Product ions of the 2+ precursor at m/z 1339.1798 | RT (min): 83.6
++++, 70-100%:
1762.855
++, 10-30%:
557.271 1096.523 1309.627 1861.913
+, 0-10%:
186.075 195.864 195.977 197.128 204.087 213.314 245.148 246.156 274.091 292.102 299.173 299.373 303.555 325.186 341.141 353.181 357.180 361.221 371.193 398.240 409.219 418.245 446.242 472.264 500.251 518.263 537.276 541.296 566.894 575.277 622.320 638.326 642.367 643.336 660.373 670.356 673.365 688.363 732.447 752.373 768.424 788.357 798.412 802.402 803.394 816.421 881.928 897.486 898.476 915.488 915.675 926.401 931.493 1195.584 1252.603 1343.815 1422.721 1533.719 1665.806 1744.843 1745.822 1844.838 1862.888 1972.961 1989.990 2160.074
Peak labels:
197.13  internal VP
246.16  y2
299.17  internal GLQ
325.19  internal QVP
353.18  b4-H2O
371.19  b4
398.24  internal GLQV
409.22  y3
446.24  internal FGLQ
500.25  b5-H2O
518.26  b5
537.28  y4
557.27  b6-H2O
575.28  b6
638.33  y5
660.37  a7
670.36  b7-H2O
688.36  b7
752.37  y6
798.41  b8-H2O
816.42  b8
881.93  y16++
897.49  b9-H2O
898.48  b9-NH3
915.49  b9
926.40  y7
1096.52  y9
1195.58  y10
1252.60  y11
1309.63  y12
1422.72  y13
1533.72  y14-H2O
1665.81  y15
1744.84  y16-H2O
1745.82  y16-NH3
1762.86  y16
1861.91  y17
1972.96  y18-NH3
1989.99  y18
2160.07  y20
Likeliest peptide: ELGAFGLQVPNELGGVGLC(+71.04)NTQYAR
Assignment confidence: confident
Elemental formula: C117H185N33O37S; Monoisotopic mass: 2676.3330 Da; Precursor error: +4.5 ppm; Explained intensity: 81%; Bonds covered: 18 of 24; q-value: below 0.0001; From protein: Very long-chain specific acyl-CoA dehydrogenase, mitochondrial (ACADVL, P48818)

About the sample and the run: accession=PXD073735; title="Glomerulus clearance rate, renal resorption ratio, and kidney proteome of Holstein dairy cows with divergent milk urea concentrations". The sample comes from Bos taurus. Recorded for this sample: strain: German Holstein; material: kidney cortex and medulla; medium: total mixed ration, 15% crude protein. The proteins had been digested by trypsin. Acquired on Q Exactive HF.